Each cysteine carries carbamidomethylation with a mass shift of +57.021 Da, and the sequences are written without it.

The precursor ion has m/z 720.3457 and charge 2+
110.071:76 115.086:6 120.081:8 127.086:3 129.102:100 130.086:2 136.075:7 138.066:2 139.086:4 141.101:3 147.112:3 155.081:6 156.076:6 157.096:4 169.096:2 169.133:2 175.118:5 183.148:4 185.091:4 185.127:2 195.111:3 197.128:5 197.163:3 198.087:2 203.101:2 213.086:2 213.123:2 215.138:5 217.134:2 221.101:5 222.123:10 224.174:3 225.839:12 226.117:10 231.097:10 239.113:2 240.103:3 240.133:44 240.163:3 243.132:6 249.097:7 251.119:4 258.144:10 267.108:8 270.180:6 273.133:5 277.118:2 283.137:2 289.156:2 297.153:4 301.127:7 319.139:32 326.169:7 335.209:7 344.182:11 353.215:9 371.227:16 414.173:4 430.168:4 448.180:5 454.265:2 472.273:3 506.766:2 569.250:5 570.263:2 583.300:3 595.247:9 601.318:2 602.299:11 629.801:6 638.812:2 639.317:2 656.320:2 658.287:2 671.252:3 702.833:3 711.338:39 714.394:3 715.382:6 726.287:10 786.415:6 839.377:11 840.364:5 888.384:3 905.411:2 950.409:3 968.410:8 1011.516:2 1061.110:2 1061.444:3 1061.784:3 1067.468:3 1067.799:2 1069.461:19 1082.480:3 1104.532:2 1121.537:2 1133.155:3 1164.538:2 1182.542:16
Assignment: EKLTELMFEHY
Conf.: confident
Could also be: none
Modifications: none
Monoisotopic mass: 1438.6803 Da
Intensity explained: 58%
Source protein: Actin-like protein 6A (ACTL6A, O96019)
Residues: 134-144
Precursor neutral mass: 1438.677 Da
Termini: one end was not made by the enzyme
Order taken from the database: E1-K2
Peak annotations:
immonium H	110.071
immonium F	120.081
immonium Y	136.075
LT-H2O internal	197.128
TE-CO internal	203.101
TE-H2O internal	213.086
LT internal	215.138
TE internal	231.097
EH-CO internal	239.113
b2-H2O	240.133
EL internal	243.132
EH-H2O internal	249.097
b2	258.144
EH internal	267.108
FE internal	277.118
y2-H2O	301.127
y2	319.139
LTE-H2O internal	326.169
LTE internal	344.182
b3-H2O	353.215
b3	371.227
FEH internal	414.173
y3-H2O	430.168
y3	448.180
b4-H2O	454.265
b4	472.273
b5-H2O	583.300
y4	595.247
b5	601.318
b10++	629.801
p-H2O++	711.338
b6	714.394
y5	726.287
y6	839.377
y7-H2O	950.409
y7	968.410
y8	1069.461
b9-NH3	1104.532
b9	1121.537
y9-H2O	1164.538
y9	1182.542

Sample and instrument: The sample derives from Homo sapiens. Sample details: strain: Expi293F; material: purified recombinant PBAF complex bound to acetylated nucleosome; treatment: DSS cross-linking with ADP-BeF3. The digest was prepared with trypsin. The spectra come from Q Exactive, and fragmentation was by HCD.